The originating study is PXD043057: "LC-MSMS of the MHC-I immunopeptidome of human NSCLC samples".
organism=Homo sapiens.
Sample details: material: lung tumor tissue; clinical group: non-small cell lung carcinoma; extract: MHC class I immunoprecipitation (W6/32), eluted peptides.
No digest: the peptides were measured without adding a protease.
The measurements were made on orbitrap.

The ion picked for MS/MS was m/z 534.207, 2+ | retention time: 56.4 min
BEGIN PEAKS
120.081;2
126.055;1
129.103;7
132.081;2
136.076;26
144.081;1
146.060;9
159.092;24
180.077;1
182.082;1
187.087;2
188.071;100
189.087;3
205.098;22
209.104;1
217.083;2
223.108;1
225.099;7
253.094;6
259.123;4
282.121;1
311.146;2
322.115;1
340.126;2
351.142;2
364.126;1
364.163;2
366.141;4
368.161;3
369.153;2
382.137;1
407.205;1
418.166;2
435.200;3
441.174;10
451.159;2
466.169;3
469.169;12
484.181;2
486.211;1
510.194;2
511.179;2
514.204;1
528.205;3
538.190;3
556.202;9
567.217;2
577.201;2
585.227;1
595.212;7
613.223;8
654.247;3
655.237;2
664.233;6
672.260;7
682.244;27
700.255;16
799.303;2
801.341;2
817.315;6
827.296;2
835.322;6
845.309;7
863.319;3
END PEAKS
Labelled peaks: 205.098 = y1 +W | 368.161 = y2 +Y | 217.083 = b2 +SE | 469.169 = b4 +DH | 556.202 = b5 +S | 613.223 = b6 +G | 700.255 = b7 +S | 863.319 = b8 +Y | 187.087 = y1-H2O | 451.159 = b4-H2O | 538.190 = b5-H2O | 595.212 = b6-H2O | 682.244 = b7-H2O | 845.309 = b8-H2O | 189.087 = a2 | 441.174 = a4 | 528.205 = a5 | 585.227 = a6 | 672.260 = a7 | 835.322 = a8 | 225.099 = internal HS | 253.094 = internal DH | 282.121 = internal HSG | 322.115 = internal DHS-H2O | 340.126 = internal DHS | 364.126 = internal EDH-H2O | 369.153 = internal HSGS | 382.137 = internal EDH | 136.076 = immonium Y | 159.092 = immonium W
Putative peptide: SEDHSGSYW - 99%
Formula: C46H58N12O18
Calculated monoisotopic mass: 1066.3992 Da
Matched intensity: 55%
Protein match: Fc receptor-like A (FCRLA, Q7L513)
Protein's organism: Homo sapiens
Observed mass: 1066.399 Da